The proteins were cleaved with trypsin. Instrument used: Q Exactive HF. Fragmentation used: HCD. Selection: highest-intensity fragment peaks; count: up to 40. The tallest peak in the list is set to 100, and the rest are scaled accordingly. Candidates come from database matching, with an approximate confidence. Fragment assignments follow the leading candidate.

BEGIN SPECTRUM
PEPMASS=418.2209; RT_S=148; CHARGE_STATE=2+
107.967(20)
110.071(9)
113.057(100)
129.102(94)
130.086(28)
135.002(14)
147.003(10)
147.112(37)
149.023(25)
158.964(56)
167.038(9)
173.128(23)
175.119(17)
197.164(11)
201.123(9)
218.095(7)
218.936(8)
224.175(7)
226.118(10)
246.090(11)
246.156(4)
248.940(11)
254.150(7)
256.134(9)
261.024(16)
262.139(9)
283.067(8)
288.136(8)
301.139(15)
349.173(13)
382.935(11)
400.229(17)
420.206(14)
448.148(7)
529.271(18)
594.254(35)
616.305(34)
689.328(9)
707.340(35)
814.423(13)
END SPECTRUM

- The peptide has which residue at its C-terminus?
  Lysine, K.

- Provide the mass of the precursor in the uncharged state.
  Take the m/z, subtract 1.00728, multiply what remains by 2, and you get 834.427 Da.

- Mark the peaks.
  129.102 is y1-H2O, 130.086 is y1-NH3, 147.112 is y1, 224.175 is b2-H2O, 262.139 is y2, 349.173 is y3, 420.206 is y4, 448.148 is int C[+71.0371]ASD, 594.254 is y5, 689.328 is b6, 707.340 is y6

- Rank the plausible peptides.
  KLC[+71.0371]ASDK
Probability: 90%

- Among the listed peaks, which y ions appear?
  y1, y2, y3, y4, y5 and y6.

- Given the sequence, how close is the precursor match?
  Calculation gives m/z 418.2207, hence an error of +0.4 ppm.

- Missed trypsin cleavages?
  The number of missed sites is 1: after K1.

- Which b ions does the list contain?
  b6.